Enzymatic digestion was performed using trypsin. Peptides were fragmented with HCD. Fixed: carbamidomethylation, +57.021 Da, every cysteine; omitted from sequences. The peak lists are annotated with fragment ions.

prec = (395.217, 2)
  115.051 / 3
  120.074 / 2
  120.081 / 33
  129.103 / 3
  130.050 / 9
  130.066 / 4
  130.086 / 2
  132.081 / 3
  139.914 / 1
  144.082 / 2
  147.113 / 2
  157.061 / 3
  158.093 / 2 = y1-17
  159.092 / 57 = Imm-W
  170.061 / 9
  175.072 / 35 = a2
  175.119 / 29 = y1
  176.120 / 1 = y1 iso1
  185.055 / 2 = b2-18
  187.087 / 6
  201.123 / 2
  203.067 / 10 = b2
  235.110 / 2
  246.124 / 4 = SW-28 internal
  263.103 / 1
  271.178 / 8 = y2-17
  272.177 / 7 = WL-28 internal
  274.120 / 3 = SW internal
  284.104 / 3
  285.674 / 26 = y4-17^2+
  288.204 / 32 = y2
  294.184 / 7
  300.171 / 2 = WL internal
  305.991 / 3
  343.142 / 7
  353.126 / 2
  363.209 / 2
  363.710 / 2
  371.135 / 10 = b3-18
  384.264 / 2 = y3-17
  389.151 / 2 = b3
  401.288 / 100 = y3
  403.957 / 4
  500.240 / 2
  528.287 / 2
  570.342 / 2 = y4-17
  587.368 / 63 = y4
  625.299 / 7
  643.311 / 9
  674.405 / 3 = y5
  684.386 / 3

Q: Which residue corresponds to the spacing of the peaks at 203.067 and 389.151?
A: Observed difference: 186.084. Matching residue: tryptophan (W). Residue mass: 186.079.

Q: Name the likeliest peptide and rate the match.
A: DSWLLR (prob. 99%)